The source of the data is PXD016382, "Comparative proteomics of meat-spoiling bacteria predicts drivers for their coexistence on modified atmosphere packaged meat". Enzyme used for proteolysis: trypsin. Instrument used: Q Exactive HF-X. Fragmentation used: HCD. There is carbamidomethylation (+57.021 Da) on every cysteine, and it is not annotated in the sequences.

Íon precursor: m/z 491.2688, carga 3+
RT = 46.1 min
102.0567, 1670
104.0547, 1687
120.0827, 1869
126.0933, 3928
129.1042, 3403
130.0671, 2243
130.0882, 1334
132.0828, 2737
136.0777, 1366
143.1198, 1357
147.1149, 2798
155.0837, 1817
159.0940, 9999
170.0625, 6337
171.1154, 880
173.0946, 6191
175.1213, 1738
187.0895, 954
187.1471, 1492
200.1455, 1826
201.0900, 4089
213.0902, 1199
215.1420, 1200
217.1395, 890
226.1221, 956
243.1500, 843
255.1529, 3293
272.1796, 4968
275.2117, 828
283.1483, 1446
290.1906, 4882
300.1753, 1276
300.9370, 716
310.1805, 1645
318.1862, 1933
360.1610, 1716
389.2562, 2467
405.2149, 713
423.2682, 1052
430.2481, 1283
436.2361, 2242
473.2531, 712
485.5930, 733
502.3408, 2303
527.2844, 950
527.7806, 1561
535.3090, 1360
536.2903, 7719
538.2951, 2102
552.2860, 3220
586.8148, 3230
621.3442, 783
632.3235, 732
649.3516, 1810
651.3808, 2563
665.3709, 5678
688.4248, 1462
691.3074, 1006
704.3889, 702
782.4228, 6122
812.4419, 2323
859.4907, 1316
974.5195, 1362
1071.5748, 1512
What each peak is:
147.1149 → y1
275.2117 → y2
389.2562 → y3
502.3408 → y4
688.4248 → y5
859.4907 → y7
430.2481 → y7^2+
974.5195 → y8
1071.5748 → y9
536.2903 → y9^2+
586.8148 → y10^2+
300.1753 → b2
129.1042 → y1-18
130.0882 → y1-17
527.2844 → y9-18^2+
527.7806 → y9-17^2+
272.1796 → a2
485.5930 → precursor-17^3+
159.0940 → immonium W
First choice: WLTPDGNWINKK [0.99]
PTMs: none
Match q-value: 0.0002
Order not fixed by the main ion series: W1-L2, G6-N7